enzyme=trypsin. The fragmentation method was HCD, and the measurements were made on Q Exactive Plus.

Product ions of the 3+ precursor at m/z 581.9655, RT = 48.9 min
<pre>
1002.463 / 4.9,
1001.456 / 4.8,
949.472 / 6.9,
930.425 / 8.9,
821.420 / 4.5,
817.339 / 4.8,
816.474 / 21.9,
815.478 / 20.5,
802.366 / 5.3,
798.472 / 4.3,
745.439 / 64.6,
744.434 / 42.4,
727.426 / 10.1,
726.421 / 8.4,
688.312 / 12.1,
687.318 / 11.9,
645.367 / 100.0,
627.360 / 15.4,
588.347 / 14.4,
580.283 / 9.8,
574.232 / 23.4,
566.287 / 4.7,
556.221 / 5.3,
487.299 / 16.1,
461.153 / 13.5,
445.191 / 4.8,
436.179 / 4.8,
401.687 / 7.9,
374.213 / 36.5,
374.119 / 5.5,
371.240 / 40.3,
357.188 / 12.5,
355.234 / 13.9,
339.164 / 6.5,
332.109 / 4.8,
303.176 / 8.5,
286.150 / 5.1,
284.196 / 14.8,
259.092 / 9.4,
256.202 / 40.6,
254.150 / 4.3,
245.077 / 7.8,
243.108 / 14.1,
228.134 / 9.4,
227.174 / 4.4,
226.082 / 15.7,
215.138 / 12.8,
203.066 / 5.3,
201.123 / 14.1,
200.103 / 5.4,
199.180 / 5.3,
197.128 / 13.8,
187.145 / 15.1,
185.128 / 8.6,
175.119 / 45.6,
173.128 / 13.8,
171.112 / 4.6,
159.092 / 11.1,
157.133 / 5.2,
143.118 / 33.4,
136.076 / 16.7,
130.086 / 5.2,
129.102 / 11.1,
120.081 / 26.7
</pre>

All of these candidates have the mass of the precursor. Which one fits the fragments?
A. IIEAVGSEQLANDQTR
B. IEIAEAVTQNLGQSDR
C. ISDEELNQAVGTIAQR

Option C: ISDEELNQAVGTIAQR. Matches (b and y ions) = 2 for A, 1 for B and 12 for C.

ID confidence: 99%
Labelled peaks:
ion	m/z
y(6)	645.367
y(1)	175.119
y(7)	744.434
y(3)	374.213
int AV-CO	143.118
b(5)	574.232
y(8)	815.478
y(4)	487.299
y(6)-H2O	627.360
int TI-CO	187.145
y(5)	588.347
b(2)	201.123
int NQ	243.108
int TI-H2O	197.128
a(2)	173.128
int SDEE	461.153
int TI	215.138
y(3)-NH3	357.188
b(6)	687.318
int LN	228.134
int EE	259.092
int IA	185.128
y(2)	303.176
y(7)-H2O	726.421
int DE	245.077
int DEE	374.119
int QA	200.103
int SD	203.066
b(5)-H2O	556.221
int IA-CO	157.133
y(2)-NH3	286.150
int SDE	332.109
b(4)	445.191
int AV	171.112